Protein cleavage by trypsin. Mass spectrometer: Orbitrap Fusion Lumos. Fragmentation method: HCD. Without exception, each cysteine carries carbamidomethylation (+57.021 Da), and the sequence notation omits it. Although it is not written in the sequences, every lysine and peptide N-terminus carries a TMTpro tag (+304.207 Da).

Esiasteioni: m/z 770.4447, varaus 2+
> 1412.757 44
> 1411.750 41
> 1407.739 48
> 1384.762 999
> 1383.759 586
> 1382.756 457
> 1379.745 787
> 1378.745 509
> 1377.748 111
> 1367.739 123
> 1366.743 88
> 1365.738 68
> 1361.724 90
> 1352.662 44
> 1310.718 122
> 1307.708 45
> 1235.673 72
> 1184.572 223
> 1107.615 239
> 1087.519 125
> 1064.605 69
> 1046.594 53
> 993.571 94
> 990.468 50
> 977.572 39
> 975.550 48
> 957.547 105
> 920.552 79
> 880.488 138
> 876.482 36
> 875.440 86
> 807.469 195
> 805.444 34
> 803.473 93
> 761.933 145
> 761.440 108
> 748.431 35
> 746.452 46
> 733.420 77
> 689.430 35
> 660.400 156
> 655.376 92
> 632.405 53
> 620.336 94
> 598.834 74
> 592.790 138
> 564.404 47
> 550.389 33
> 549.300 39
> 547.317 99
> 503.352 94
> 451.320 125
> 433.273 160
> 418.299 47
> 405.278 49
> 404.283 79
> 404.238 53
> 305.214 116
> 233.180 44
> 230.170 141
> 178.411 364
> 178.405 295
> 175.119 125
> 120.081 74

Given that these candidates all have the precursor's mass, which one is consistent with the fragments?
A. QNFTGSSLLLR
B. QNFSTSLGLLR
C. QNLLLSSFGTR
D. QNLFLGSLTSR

Which one? D, QNLFLGSLTSR. A count of matched b and y ions gives 5 for A, 5 for B, 7 for C and 13 for D.

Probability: 0.99
Ion assignments: 120.081 (immonium F) | 175.119 (y1) | 305.214 (tag ion) | 405.278 (a1) | 433.273 (b1) | 547.317 (b2) | 620.336 (y6) | 632.405 (a3) | 660.400 (b3) | 733.420 (y7) | 761.440 (precursor-H2O 2+) | 761.933 (precursor-NH3 2+) | 807.469 (b4) | 880.488 (y8) | 920.552 (b5) | 977.572 (b6) | 993.571 (y9) | 1046.594 (b7-H2O) | 1064.605 (b7) | 1107.615 (y10)